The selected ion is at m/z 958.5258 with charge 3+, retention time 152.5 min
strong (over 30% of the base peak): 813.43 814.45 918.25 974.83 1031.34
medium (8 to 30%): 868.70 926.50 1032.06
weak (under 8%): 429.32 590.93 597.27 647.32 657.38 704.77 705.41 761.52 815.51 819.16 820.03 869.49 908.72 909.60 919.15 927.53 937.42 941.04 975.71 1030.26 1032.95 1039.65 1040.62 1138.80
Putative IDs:
* [TMT6plex]-QAPASPQEAALDLDVVLIPPPEAFR (strong, 90%)
PTMs: a TMT 6/10/11-plex tag on the N-terminus | Chemical formula: C128[13C]4H210N31[15N]O39 | Calculated monoisotopic mass: 2872.5537 Da | Precursor mass error: +0.6 ppm | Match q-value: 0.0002
What each peak is:
1031.34	b18 2+
813.43	y7
974.83	b17 2+
918.25	b16 2+
814.45	y7 isotope
868.70	b15 2+
926.50	y8
819.16	b14 2+
927.53	y8 isotope
1039.65	y9
761.52	b13 2+
429.32	b2
1040.62	y9 isotope

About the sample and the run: The sample comes from Homo sapiens. Sample details: fraction: 2. Protease: trypsin. The measurements used Orbitrap Fusion Lumos as the mass spectrometer and CID for fragmentation. Fragment tolerance: 0.5 m/z.